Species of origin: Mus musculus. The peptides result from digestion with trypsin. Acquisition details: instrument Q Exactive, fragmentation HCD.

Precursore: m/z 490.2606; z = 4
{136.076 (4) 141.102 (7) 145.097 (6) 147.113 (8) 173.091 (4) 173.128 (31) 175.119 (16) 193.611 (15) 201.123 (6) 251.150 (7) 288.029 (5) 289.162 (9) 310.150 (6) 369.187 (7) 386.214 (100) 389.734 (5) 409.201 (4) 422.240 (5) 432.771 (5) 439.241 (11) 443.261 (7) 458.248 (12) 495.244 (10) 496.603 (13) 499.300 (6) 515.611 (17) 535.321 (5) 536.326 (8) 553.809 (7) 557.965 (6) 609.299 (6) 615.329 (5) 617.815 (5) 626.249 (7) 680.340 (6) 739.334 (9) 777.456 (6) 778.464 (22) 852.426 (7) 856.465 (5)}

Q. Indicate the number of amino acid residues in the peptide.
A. It contains 16 residues.

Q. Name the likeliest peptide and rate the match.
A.
1. TAHDSNILHIDK(+114.04)LPNR | 99%

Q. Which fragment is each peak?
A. [(386.214, "y(3)"), (175.119, "y(1)"), (193.611, "y(3)(2+)"), (495.244, "b(9)(2+)"), (739.334, "b(7)"), (289.162, "y(2)"), (251.150, "internal LH"), (852.426, "b(8)"), (553.809, "y(8)(2+)"), (626.249, "b(6)"), (369.187, "y(3)-NH3"), (499.300, "y(4)"), (145.097, "a(2)"), (609.299, "b(11)(2+)"), (310.150, "b(3)"), (856.465, "y(6)"), (173.091, "b(2)")]

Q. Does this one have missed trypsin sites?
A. None present.

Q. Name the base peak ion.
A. That peak, m/z 386.214, is y(3): the last 3 residues (PNR), charge 1+.